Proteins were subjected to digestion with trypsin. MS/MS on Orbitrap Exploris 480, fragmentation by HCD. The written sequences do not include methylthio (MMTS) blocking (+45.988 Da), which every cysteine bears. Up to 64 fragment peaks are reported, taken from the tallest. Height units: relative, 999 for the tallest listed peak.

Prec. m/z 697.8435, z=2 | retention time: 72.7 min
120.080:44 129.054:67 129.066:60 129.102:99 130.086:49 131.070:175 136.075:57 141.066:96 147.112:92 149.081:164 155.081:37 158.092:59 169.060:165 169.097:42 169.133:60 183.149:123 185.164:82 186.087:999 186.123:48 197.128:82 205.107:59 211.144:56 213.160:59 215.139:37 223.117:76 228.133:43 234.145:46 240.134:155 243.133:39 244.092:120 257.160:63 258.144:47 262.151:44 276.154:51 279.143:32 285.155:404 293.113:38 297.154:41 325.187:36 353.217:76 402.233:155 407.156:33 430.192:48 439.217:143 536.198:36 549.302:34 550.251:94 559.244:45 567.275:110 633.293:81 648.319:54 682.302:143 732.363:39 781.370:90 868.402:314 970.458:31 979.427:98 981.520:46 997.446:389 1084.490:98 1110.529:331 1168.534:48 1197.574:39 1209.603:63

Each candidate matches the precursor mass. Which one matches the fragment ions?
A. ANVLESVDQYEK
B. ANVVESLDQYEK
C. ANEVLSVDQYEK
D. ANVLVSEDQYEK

Candidate A: ANVLESVDQYEK. The counts of b and y ions that match are 12 for A, 9 for B, 9 for C and 10 for D.

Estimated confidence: near certain
Matched peaks: 147.112 is y1 +K, 276.154 is y2 +E, 439.217 is y3 +Y, 567.275 is y4 +Q, 682.302 is y5 +D, 781.370 is y6 +V, 868.402 is y7 +S, 997.446 is y8 +E, 1110.529 is y9 +L, 1209.603 is y10 +V, 186.087 is b2 +AN, 285.155 is b3 +V, 129.102 is y1-H2O, 130.086 is y1-NH3, 258.144 is y2-H2O, 550.251 is y4-NH3, 979.427 is y8-H2O, 169.060 is b2-NH3, 158.092 is a2, 257.160 is a3, 185.164 is internal-VL-CO, 213.160 is internal-VL, 215.139 is internal-LE-CO, 243.133 is internal-LE, 244.092 is internal-DQ, 293.113 is internal-YE, 407.156 is internal-DQY, 430.192 is internal-SVDQ, 536.198 is internal-DQYE, 136.075 is Y immonium